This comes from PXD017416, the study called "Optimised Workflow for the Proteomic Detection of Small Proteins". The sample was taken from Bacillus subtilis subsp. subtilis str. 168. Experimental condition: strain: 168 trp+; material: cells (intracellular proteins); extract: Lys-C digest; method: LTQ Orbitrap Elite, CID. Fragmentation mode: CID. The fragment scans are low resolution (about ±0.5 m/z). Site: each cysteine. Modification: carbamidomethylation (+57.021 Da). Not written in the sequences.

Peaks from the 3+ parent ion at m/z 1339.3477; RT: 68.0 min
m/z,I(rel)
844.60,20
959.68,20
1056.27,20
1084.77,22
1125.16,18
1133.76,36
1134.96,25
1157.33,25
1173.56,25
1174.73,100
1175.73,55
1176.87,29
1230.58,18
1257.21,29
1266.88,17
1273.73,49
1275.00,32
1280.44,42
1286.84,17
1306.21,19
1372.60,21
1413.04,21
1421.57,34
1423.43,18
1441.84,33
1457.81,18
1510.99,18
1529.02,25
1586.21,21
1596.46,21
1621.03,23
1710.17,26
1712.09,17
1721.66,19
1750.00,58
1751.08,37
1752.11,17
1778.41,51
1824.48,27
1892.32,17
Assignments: 844.60 y8 | 959.68 y9 | 1056.27 b21(2+) | 1084.77 b22(2+) | 1125.16 b23-H2O(2+) | 1174.73 y11 | 1175.73 y11 M+1 | 1273.73 y12 | 1280.44 b25(2+) | 1372.60 b27(2+) | 1413.04 b28-H2O(2+) | 1421.57 b28(2+) | 1457.81 y14 | 1596.46 y29(2+) | 1621.03 y15 | 1750.00 y16 | 1751.08 y16 M+1 | 1778.41 b35(2+) | 1824.48 y35(2+) | 1892.32 b37(2+)
Possible identities: {"VIGVGGGGNNAVNRMIEN[Deamidated]EVQ[Deamidated]GVEYIAVNTDAQALNLSK": "10%", "VIGVGGGGNNAVN[Deamidated]RMIEN[Deamidated]EVQGVEYIAVNTDAQALNLSK": "10%", "VIGVGGGGNNAVNR[Deamidated]MIEN[Deamidated]EVQGVEYIAVNTDAQALNLSK": "10%", "VIGVGGGGNNAVN[Deamidated]RMIENEVQ[Deamidated]GVEYIAVNTDAQALNLSK": "10%"}
Too few site-determining ions to place the modification firmly.
Neutral mass: 4015.021 Da